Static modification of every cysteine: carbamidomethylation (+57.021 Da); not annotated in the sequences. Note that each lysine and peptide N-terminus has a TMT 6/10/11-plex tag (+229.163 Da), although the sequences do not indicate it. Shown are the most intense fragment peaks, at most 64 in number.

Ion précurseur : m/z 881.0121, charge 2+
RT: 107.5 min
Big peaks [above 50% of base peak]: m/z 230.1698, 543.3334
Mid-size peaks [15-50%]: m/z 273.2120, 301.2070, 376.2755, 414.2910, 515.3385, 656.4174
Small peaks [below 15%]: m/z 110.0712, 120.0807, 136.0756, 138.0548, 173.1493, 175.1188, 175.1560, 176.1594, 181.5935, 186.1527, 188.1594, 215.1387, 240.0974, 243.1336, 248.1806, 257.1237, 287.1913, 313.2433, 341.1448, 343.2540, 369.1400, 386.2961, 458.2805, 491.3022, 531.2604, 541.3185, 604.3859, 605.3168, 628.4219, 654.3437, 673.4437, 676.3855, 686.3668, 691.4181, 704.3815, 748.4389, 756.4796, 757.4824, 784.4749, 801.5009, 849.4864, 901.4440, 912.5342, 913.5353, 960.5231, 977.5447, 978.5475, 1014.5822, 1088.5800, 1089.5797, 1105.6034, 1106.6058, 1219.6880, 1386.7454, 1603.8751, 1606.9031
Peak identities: 376.2755 y1 +K, 491.3022 y2 +D, 604.3859 y3 +L, 691.4181 y4 +S, 748.4389 y5 +G, 849.4864 y6 +T, 977.5447 y7 +Q, 1105.6034 y8 +Q, 301.2070 b1 +A, 414.2910 b2 +L, 543.3334 b3 +E, 656.4174 b4 +I, 784.4749 b5 +Q, 912.5342 b6 +Q, 960.5231 y7-NH3, 1088.5800 y8-NH3, 273.2120 a1, 386.2961 a2, 515.3385 a3, 628.4219 a4, 756.4796 a5, 215.1387 int(LE-CO), 243.1336 int(LE), 257.1237 int(QQ), 230.1698 tag ion, 1089.5797 y8-NH3 iso1
Peptide call: ALEIQQTGSLDK
Chance of being right: 99%
Mods: only the fixed ones | Chemical formula: C71[13C]8H135N17[15N]2O25 | Precursor error: +0.6 ppm | Cleavage: one end was not made by the enzyme | Order taken from the database: none

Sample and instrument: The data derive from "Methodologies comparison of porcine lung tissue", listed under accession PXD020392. Sample from Sus scrofa domesticus. Sample conditions: material: lung tissue; tmt mix: control and hydrogen sulfide inhalation lung samples; fraction: fraction 4. The protease used was trypsin. Run on Orbitrap Fusion Lumos, fragmented with HCD.